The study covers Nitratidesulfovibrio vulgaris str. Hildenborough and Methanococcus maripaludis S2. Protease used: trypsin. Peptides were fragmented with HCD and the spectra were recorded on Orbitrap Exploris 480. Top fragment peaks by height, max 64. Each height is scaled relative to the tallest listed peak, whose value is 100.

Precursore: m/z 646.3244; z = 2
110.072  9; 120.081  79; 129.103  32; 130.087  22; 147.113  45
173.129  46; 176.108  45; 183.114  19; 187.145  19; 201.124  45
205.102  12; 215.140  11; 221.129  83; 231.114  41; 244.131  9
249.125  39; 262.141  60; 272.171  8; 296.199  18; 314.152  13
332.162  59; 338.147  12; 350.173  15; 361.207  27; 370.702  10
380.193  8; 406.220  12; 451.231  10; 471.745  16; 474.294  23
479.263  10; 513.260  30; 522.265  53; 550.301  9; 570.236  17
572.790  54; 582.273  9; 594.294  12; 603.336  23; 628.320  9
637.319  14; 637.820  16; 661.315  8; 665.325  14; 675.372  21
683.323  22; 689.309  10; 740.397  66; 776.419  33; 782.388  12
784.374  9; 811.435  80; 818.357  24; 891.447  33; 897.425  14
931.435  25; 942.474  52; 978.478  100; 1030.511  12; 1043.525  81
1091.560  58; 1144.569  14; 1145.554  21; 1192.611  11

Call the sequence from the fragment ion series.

Precursor at m/z 646.3244 and 2+, hence neutral mass 1290.634 Da.

From the C-terminus, the y series, with water plus one proton (19.018) as its origin:
y1 147.113: +128.095 = K
y2 262.141: +115.028 = D
y3 361.207: +99.066 = V
y4 474.294: +113.087 = L/I
y5 603.336: +129.042 = E
y6 740.397: +137.061 = H
y7 811.435: +71.038 = A
y8 942.474: +131.039 = M
y9 1043.525: +101.051 = T
y10 1144.569: +101.044 = T
Intact peptide (MH+) less the final y ion: 147.07 = F

Series: b; read from: N-terminus; start: a proton (1.007):
b2 249.125: +248.118 = tentatively F + T, order unknown
b3 350.173: +101.048 = T
b? 689.309: +339.136 = an open gap
b? 818.357: +129.048 = E
b? 931.435: +113.078 = L/I
b? 1030.511: +99.076 = V
Step from the last b ion to MH+ less water: 243.12 = tentatively D + K, or G + W, or R + S, order unknown

Record: peptide FTTMAHEIVDK, matched; mass 1290.628 Da, calculated. Caveat: nothing in these steps tells L from I.

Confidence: almost certain, 99%
Peak assignments: 110.07 is imm H; 120.08 is imm F; 129.10 is y1-H2O; 130.09 is y1-NH3; 147.11 is y1; 221.13 is a2; 231.11 is b2-H2O; 244.13 is y2-H2O; 249.13 is b2; 262.14 is y2; 332.16 is b3-H2O; 338.15 is int. AHE; 350.17 is b3; 361.21 is y3; 370.70 is y6^2; 380.19 is int. HEI; 406.22 is y7^2; 451.23 is int. AHEI; 471.75 is y8^2; 474.29 is y4; 479.26 is int. HEIV; 513.26 is y9-H2O^2; 522.27 is y9^2; 572.79 is y10^2; 603.34 is y5; 637.32 is precursor-H2O^2; 637.82 is precursor-H2O^2+i; 661.32 is a6; 689.31 is b6; 740.40 is y6; 811.44 is y7; 818.36 is b7; 931.44 is b8; 942.47 is y8; 1030.51 is b9; 1043.53 is y9; 1144.57 is y10
Likely also present: VTLSDTGQETLK (2+, m/z 646.35): 201.12 is b2; 675.37 is y6; 776.42 is y7; 891.45 is y8; 978.48 is y9; 1091.56 is y10; 1192.61 is y11